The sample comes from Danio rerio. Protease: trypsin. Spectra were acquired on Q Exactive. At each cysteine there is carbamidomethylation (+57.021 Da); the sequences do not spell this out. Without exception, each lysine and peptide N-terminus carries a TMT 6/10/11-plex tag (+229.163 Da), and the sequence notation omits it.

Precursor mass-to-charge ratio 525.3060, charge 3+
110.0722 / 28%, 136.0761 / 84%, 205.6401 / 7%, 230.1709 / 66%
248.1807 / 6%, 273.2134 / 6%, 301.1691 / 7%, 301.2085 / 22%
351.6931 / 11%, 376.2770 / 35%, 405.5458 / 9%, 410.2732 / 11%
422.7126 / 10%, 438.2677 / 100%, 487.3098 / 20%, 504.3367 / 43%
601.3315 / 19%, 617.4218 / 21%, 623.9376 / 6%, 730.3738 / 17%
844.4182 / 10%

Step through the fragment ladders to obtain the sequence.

Precursor record: m/z 525.3060 | charge 3+ | neutral mass 1572.896 Da.

From a start of water plus a proton (19.018), the y ions read from the C-terminal end:
y1 376.2770: +357.2592 = K(+229.16)
y2 504.3367: +128.0597 = Q
y3 617.4218: +113.0851 = L/I
Delta (MH+ - last y): 956.48 = an unassigned stretch

Beginning at a proton (1.007), read the b ions from the N-terminus:
b1 301.2085: +300.2012 = A with the terminal +229.16
b2 438.2677: +137.0592 = H
b3 601.3315: +163.0638 = Y
b4 730.3738: +129.0423 = E
b5 844.4182: +114.0444 = N

Across the two ladders, b 844.4182 to the complement of y 617.4218: 113.07 = L/I

The matching peptide is AHYENIIQK; 1572.903 Da is its calculated mass. The steps do not tell L from I, so the letters chosen there are not shown by the ladders.

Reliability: firm, 99%
Fragment matches: b2 = 438.2677, imm Y = 136.0761, cleaved tag = 230.1709, y2 = 504.3367, y1 = 376.2770, imm H = 110.0722, b1 = 301.2085, y3 = 617.4218, y2-NH3 = 487.3098, b3 = 601.3315, b4 = 730.3738, a2 = 410.2732, b5++ = 422.7126, b5 = 844.4182, b3++ = 301.1691, a1 = 273.2134